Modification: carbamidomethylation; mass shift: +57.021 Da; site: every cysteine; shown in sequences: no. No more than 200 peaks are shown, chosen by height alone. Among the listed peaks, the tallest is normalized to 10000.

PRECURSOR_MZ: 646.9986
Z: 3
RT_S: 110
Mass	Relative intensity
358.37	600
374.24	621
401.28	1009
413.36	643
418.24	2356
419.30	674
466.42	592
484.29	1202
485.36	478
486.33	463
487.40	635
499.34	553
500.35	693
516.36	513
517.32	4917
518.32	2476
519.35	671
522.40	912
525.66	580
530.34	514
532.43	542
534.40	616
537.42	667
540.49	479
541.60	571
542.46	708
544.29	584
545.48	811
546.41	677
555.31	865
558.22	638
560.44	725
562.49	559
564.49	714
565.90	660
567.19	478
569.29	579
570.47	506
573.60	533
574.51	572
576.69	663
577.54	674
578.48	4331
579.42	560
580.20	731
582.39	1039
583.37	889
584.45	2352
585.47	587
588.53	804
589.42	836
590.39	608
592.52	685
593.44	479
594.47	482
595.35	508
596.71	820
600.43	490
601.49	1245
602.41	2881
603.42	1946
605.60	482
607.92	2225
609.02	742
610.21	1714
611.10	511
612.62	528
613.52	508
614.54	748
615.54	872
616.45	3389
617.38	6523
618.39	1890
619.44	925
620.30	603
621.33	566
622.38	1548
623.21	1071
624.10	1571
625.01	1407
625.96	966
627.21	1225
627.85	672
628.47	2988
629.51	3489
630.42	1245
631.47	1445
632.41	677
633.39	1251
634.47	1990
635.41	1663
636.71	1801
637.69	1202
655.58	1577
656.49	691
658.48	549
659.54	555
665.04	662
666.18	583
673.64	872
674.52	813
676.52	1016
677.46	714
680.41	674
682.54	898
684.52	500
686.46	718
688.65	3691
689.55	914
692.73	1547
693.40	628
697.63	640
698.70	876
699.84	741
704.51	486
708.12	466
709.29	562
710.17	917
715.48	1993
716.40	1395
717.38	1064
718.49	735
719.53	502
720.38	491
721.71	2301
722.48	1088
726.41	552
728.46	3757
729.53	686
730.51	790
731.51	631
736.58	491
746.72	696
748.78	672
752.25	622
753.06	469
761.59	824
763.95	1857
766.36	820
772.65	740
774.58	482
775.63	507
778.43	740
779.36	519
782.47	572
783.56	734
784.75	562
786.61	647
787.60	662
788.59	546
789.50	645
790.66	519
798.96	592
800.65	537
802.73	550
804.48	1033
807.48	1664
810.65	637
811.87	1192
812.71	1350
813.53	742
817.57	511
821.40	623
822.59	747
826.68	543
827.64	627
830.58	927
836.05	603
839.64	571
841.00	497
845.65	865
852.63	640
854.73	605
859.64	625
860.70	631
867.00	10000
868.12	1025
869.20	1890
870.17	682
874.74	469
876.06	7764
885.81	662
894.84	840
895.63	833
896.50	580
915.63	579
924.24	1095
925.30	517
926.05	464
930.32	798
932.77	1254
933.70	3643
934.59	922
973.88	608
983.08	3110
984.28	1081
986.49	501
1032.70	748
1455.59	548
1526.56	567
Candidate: (+42.01)-LLNSEEMALLDIAASHVA
ID confidence: outside chance, 35%
Next best: AADACHVSQPTLSGQIRK, outside chance, 10%
Another sequence also explains some of the peaks.
Neutral mass: 1937.974 Da
Identified fragments (best match): 867.00 -> b16-H2O++, 876.06 -> b16++, 578.48 -> b10++, 728.46 -> b13++ or b6, 763.95 -> b14++, 636.71 -> b11++, 807.48 -> b15++, 484.29 -> y5, 522.40 -> b9++, 555.31 -> y6, 485.36 -> y5 13C

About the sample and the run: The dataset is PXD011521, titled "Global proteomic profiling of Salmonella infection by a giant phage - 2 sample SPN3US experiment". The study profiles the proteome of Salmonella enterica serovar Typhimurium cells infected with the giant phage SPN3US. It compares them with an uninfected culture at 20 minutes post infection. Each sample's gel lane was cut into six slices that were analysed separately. Enzyme used for proteolysis: trypsin. The peptides were measured on LTQ Orbitrap Velos. Fragment tolerance: 0.5 m/z.